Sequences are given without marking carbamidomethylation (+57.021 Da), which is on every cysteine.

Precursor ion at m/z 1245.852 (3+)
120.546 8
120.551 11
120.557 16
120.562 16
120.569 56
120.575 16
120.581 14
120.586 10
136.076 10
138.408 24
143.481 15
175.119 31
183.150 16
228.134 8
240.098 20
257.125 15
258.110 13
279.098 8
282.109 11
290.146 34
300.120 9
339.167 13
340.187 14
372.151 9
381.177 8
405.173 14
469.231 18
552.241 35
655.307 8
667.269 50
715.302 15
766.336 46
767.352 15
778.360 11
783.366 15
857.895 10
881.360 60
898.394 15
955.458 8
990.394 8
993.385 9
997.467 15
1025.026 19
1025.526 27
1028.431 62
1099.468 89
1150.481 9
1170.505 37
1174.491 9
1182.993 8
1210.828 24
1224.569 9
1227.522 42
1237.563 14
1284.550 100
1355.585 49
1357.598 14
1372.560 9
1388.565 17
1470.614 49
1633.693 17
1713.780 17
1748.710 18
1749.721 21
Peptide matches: unidentified

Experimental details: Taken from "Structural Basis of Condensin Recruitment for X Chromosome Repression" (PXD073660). Sample origin: Caenorhabditis elegans. Conditions of this sample: treatment: BS3 cross-linking; dose: 0.5 mM BS3; extract: in-gel trypsin digest of cross-linked bands. The digestion used trypsin. Instrument used: Orbitrap Ascend.